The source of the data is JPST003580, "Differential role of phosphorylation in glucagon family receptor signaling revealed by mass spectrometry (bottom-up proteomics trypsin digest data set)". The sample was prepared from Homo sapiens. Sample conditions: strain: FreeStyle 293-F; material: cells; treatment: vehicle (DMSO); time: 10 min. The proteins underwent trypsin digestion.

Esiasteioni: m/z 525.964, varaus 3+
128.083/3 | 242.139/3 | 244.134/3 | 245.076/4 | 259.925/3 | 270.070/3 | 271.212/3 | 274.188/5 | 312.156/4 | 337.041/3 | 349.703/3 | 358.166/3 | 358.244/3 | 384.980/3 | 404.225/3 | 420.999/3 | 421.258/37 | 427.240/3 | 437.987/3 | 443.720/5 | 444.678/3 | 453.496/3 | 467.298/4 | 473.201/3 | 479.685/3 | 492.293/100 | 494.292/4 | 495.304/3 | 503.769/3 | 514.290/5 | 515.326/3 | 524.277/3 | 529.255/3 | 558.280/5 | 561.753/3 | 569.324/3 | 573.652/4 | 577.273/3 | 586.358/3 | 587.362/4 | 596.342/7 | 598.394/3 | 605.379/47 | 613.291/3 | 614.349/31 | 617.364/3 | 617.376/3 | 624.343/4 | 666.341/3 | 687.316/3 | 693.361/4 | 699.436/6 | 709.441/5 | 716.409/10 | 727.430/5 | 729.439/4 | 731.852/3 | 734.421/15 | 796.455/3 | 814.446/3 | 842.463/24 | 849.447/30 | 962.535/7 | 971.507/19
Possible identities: {"(cam)-KVESLLDELAFVR": "60%"}
Precursor neutral mass: 1574.870 Da
Explained peaks: int. DE = 245.076; y2 = 274.188; y3-17 = 404.225; y3 = 421.258; y4 = 492.293; a5 = 586.358; b5-18 = 596.342; y5 = 605.379; b5 = 614.349; y6-18 = 716.409; b6 = 727.430; y6 = 734.421; b7 = 842.463; y7 = 849.447; y8 = 962.535; b8 = 971.507